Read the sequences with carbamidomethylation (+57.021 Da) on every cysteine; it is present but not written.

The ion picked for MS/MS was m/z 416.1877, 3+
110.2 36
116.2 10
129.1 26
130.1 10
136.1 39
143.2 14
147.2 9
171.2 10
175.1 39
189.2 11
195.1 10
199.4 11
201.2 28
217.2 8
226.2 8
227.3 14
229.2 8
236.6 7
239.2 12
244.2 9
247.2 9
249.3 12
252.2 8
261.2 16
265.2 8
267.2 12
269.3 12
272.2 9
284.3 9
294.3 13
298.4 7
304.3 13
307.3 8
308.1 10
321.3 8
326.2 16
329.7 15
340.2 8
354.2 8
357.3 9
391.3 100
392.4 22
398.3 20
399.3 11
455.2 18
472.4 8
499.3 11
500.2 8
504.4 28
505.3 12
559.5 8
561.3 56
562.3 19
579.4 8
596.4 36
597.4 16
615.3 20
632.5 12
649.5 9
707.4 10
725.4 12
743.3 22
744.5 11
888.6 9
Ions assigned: 175.1 y(1)+, 304.3 y(2)+, 391.3 y(3)+, 504.4 y(4)+, 561.3 y(5)+, 632.5 y(6)+, 189.2 b(2)+, 326.2 b(3)+, 455.2 b(4)+, 615.3 b(5)+, 743.3 b(7)+, 472.4 b(9)++, 110.2 H immonium, 392.4 y(3)+ iso1, 505.3 y(4)+ iso1, 562.3 y(5)+ iso1, 744.5 b(7)+ iso1
Candidate: STHECAGLSER [near certain]
Modified residues: only the fixed ones
Elemental formula: C48H79N17O20S
Calculated monoisotopic mass: 1245.5408 Da
Precursor error: +0.4 ppm
Explained intensity: 44%
Protein: Pterin-4-alpha-carbinolamine dehydratase (PCBD1, P61457)
Position in protein: 78-88
Species: Homo sapiens
Precursor neutral mass: 1245.541 Da
Cleavage: one end was not made by the enzyme

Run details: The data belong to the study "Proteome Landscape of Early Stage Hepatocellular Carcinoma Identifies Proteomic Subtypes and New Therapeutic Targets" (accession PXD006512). The sample originates from Homo sapiens. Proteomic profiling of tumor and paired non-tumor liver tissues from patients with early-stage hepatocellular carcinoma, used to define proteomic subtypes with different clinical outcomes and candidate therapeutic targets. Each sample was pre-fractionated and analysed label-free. Digestion was done with trypsin. MS2 spectra: HCD, acquired on Orbitrap Fusion. MS2 resolution: low (0.5 m/z tolerance).